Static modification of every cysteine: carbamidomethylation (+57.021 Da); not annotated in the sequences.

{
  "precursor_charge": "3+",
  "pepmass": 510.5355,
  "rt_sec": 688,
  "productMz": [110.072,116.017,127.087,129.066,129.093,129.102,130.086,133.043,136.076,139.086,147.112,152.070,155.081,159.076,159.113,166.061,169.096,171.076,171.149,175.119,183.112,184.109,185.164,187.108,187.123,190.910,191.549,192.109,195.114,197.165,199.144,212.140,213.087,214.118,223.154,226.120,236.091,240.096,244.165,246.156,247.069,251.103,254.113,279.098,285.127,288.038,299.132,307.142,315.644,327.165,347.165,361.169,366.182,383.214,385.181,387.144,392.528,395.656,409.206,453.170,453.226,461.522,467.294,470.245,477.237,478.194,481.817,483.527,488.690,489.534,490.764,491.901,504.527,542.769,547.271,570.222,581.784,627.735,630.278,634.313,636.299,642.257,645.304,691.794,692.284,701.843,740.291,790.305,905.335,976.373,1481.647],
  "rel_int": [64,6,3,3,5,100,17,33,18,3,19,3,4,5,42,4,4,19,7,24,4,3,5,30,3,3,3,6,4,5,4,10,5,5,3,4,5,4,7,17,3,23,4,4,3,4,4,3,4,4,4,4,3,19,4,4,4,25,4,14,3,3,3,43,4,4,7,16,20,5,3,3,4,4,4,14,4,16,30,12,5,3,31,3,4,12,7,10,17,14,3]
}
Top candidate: M[Oxidation]KDYADCCSHAR
Chance of being right: 99%
Chemical formula: C59H92N20O22S3
Error: -0.7 ppm
Explained intensity: 43%
Cleavages seen: 11 of 11
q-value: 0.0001
Protein match: peptidylprolyl isomerase (GL50803_003643, A8BAF3)
Position in protein: 233-244
Protein's organism: Giardia intestinalis
Order not shown by the fragments: none
Assignments:
110.072,Imm-H
470.245,y4
133.043,Imm-C(cam)
630.278,y5
395.656,y6^2+
175.119,y1
488.690,y8^2+
383.214,y3
136.076,Imm-Y
905.335,y7
246.156,y2
627.735,y10^2+
453.170,y7^2+
570.222,y9^2+
976.373,y8
790.305,y6
212.140,b2-CH4SO
740.291,b6
192.109,y3^2+
315.644,y5^2+
504.527,p-H2O^3+
387.144,y6-NH3^2+
327.165,b3-CH4SO
461.522,y11^3+

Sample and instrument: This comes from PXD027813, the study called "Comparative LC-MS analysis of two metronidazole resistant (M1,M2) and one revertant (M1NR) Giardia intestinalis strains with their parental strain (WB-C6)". Source species: Giardia lamblia ATCC 50803. Sample conditions: material: trophozoite cells; medium: TYI-S-33; strain: WB-C6; genotype: parental, metronidazole sensitive. Enzyme: trypsin. Fragmentation was carried out by HCD, with Q Exactive Plus as the instrument.